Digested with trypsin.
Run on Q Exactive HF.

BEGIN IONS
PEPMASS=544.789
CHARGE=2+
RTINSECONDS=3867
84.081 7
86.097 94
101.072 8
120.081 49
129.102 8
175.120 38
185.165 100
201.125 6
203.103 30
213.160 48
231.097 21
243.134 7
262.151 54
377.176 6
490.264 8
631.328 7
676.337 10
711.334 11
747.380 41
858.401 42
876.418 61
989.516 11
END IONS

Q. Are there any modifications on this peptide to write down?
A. None.

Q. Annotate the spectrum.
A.
- 86.10: imm(L/I)
- 175.12: y1
- 185.17: a2
- 213.16: b2
- 243.13: LE internal
- 262.15: y2
- 377.18: y3
- 490.26: y4
- 676.34: y5
- 747.38: y6
- 858.40: y7-H2O
- 876.42: y7
- 989.52: y8

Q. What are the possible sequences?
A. VLEAWLDSR 99%

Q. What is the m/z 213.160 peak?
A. The ion observed at m/z 213.160 is b2. It represents the first 2 residues (VL), charge 1+.

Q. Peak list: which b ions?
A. b2.

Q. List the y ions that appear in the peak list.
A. y1, y2, y3, y4, y5, y6, y7 and y8.

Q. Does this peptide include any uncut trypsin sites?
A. No missed cleavages.